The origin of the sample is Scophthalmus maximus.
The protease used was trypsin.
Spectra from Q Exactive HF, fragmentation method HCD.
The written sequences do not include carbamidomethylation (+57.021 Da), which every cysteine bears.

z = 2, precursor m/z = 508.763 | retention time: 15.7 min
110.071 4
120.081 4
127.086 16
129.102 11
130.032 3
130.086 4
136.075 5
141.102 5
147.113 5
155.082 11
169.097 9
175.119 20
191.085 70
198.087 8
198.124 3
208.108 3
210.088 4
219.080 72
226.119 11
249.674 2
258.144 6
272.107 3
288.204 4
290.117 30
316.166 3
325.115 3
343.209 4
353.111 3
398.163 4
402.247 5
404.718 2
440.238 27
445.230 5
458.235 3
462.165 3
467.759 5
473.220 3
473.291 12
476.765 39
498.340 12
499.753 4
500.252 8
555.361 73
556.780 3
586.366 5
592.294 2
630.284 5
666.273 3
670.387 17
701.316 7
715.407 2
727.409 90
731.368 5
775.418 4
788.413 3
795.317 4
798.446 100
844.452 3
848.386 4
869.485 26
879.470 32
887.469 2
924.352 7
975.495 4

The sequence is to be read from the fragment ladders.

The neutral mass calculated from the precursor m/z 508.763 and charge 2+ is 1015.511 Da.

y series read C-terminus first; origin at water plus a proton (19.018):
y1 175.119: +156.101 = R
y2 288.204: +113.085 = L/I
y4 498.340: +210.136 = a gap that fits L/I + P (order open)
y5 555.361: +57.021 = G
y6 670.387: +115.026 = D
y7 727.409: +57.022 = G
y8 798.446: +71.037 = A
y9 869.485: +71.039 = A
Gap from the last y ion to MH+: 147.03 = M(+15.99)

b series from the N-terminal end, starting value H+ (1.007):
b2 219.080: +218.073 = a gap that fits A + M(+15.99), or M + S (order open)
b3 290.117: +71.037 = A
b5 462.165: +172.048 = a gap that fits D + G (order open)

Sequence with mass gaps: M[Oxidation]AAGDG<gap 210.136>LR. I and L are not distinguished.

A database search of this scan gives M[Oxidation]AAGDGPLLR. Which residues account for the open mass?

210.136 = PL (calculated 210.137)
Calculated mass 1015.512 Da; observed 1015.511 Da.

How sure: high
Identified fragments: y8 at 798.446, y7 at 727.409, y5 at 555.361, b2 at 219.080, a2 at 191.085, parent-CH4SO++ at 476.765, b3 at 290.117, y9 at 869.485, y1 at 175.119, y6 at 670.387, y4 at 498.340, b3-CH4SO at 226.119, b2-CH4SO at 155.082, parent-NH3++ at 500.252, y2 at 288.204, b5-CH4SO at 398.163, parent-H2O++ at 499.753, b5 at 462.165, b3-H2O at 272.107